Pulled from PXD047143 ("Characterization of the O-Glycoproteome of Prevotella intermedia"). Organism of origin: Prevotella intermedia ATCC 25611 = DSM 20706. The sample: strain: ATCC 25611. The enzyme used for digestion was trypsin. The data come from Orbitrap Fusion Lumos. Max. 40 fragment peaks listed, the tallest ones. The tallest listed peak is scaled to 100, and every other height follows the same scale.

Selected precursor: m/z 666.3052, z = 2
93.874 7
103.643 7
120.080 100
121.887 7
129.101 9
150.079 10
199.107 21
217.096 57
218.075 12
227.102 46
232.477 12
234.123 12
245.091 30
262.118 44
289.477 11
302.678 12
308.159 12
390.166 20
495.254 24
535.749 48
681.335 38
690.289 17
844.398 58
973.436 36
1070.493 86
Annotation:
495.254 y4
681.335 y5 +W
844.398 y6 +Y
973.436 y7 +E
1070.493 y8 +P
535.749 y8++
262.118 b2 +FN
129.101 y1-H2O
245.091 b2-NH3
234.123 a2
199.107 int. PE-CO
227.102 int. PE
390.166 int. PEY
690.289 int. PEYWN
120.080 imm(F)
Sequence: FNPEYWNYAK 99%
Chemical formula: C65H82N14O17 | Mass error: -1.8 ppm | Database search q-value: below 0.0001 | Precursor neutral mass: 1330.596 Da